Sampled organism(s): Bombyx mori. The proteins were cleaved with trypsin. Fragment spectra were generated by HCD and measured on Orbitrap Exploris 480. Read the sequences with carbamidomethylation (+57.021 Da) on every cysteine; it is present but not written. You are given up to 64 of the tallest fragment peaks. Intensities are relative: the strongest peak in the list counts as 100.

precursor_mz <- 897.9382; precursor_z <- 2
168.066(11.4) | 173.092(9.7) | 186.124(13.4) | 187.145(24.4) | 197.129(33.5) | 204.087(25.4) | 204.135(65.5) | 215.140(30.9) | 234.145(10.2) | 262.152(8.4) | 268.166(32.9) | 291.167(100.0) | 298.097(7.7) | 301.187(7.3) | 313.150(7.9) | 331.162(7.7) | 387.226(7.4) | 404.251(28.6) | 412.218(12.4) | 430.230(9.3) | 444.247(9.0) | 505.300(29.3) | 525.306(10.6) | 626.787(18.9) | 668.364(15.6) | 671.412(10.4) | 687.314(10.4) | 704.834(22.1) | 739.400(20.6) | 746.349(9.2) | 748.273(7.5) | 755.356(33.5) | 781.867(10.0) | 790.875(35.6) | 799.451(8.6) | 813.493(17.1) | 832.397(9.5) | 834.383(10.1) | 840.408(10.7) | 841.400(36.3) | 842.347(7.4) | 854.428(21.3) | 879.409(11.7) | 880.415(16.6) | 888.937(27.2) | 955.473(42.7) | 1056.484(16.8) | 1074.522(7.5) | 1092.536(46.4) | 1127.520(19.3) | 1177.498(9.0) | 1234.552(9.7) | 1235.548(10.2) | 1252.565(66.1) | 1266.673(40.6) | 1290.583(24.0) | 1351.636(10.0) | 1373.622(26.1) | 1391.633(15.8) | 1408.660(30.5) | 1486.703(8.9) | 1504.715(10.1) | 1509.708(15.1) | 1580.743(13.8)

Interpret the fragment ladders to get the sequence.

The precursor ion at m/z 897.9382 carries charge 2+, so its neutral mass is 1793.862 Da.

y series, C-terminal end first, starting from the mass of water plus a proton (19.018):
y2 204.135: +185.117 = perhaps G + K (order unknown)
y3 291.167: +87.032 = S
y4 404.251: +113.084 = L/I
y5 505.300: +101.049 = T
y6 668.364: +163.064 = Y
y7 739.400: +71.036 = A
y8 854.428: +115.028 = D
y9 955.473: +101.045 = T
y10 1092.536: +137.063 = H
y11 1252.565: +160.029 = C(+57.02)
y12 1351.636: +99.071 = V
y13 1408.660: +57.024 = G
y14 1509.708: +101.048 = T
y15 1580.743: +71.035 = A
The whole peptide (MH+) lies 214.13 above the last y ion, matching perhaps L/I + T (order unknown)

b-ion ladder, read starting at the N-terminus, from a single proton (1.007):
b2 215.140: +214.133 = perhaps L/I + T (order unknown)
b4 387.226: +172.086 = perhaps A + T (order unknown)
b5 444.247: +57.021 = G
b(n) 840.408: +396.161 = a gap that this step does not resolve
b(n) 1056.484: +216.076 = perhaps D + T, or E + S (order unknown)
b(n) 1127.520: +71.036 = A
b(n) 1290.583: +163.063 = Y
b(n) 1391.633: +101.050 = T
b(n) 1504.715: +113.082 = L/I
Last b -> MH+ - H2O (whole peptide): 272.14 = a gap that this step does not resolve

So far the sequence reads {214.133}ATGVCHTDAYTLS{185.117}, with masses in place of the unread parts. Mass does not tell L from I, so L stands for either.

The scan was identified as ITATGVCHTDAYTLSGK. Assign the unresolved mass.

214.133 = IT (calculated 214.132)
185.117 = GK (calculated 185.116)
Total: 1793.862 Da calculated, 1793.862 Da from the precursor.

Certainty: secure, 99%
Assignments: int. TA 173.092, y2-H2O 186.124, a2 187.145, b2-H2O 197.129, y2 204.135, b2 215.140, b3-H2O 268.166, y3 291.167, int. CH 298.097, int. TATG 331.162, b4 387.226, y4 404.251, b5 444.247, y5 505.300, b6-H2O 525.306, y11²⁺ 626.787, y6 668.364, b13-H2O²⁺ 687.314, y13²⁺ 704.834, y7 739.400, y14-H2O²⁺ 746.349, y14²⁺ 755.356, y15-H2O²⁺ 781.867, y15²⁺ 790.875, y16-H2O²⁺ 832.397, b8 840.408, y16²⁺ 841.400, y8 854.428, prec-H2O²⁺ 888.937, y9 955.473, b10 1056.484, y10-H2O 1074.522, y10 1092.536, b11 1127.520, y11-H2O 1234.552, y11-NH3 1235.548, y11 1252.565, b12 1290.583, y12 1351.636, b13-H2O 1373.622, b13 1391.633, y13 1408.660, b14-H2O 1486.703, b14 1504.715, y14 1509.708, y15 1580.743